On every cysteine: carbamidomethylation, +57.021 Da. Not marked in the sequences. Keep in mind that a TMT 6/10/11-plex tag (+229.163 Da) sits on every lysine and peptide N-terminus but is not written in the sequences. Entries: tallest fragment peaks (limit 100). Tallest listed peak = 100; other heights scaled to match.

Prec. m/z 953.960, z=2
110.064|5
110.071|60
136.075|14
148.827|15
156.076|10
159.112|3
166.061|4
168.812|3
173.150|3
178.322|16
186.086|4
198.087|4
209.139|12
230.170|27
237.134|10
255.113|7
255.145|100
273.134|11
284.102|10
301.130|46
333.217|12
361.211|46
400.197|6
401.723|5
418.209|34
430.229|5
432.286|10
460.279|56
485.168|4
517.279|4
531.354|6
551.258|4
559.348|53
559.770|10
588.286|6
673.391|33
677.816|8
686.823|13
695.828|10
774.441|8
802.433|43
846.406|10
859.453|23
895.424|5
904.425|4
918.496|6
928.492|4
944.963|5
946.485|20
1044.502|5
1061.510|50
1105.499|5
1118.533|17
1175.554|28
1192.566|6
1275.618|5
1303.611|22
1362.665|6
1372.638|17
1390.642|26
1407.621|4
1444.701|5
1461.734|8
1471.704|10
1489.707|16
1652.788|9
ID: MVVNEGSDGGQSVYHV - 99%
Modifications: only the fixed ones
Calculated mass: 1905.9094 Da
Matched intensity: 81%
Cleavages seen: 15 of 15
Protein match: Adenosine 5'-monophosphoramidase HINT1 (HINT1, P49773)
Location: 96-111
Taxon: Homo sapiens
Stretches of unproven order: none
Assigned peaks: 110.071 imm(H) | 136.075 imm(Y) | 186.086 internal GQ | 230.170 cleaved tag | 237.134 y2-H2O | 255.145 y2 | 273.134 internal YH-CO | 301.130 internal YH | 333.217 a1 | 361.211 b1 | 400.197 y3-H2O | 418.209 y3 | 432.286 a2 | 460.279 b2 | 517.279 y4 | 531.354 a3 | 559.348 b3 | 673.391 b4 | 774.441 a5 | 802.433 b5 | 846.406 y8 | 859.453 b6 | 895.424 b15++ | 918.496 a7 | 944.963 precursor-H2O++ | 946.485 b7 | 1061.510 b8 | 1105.499 y11 | 1118.533 b9 | 1175.554 b10 | 1275.618 a11 | 1303.611 b11 | 1372.638 b12-H2O | 1390.642 b12 | 1471.704 b13-H2O | 1489.707 b13 | 1652.788 b14

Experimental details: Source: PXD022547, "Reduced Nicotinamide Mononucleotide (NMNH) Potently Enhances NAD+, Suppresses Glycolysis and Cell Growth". Source organism: Homo sapiens. Sample conditions: material: cultured cells. Proteins were digested with trypsin. These are HCD spectra acquired on Orbitrap Fusion Lumos.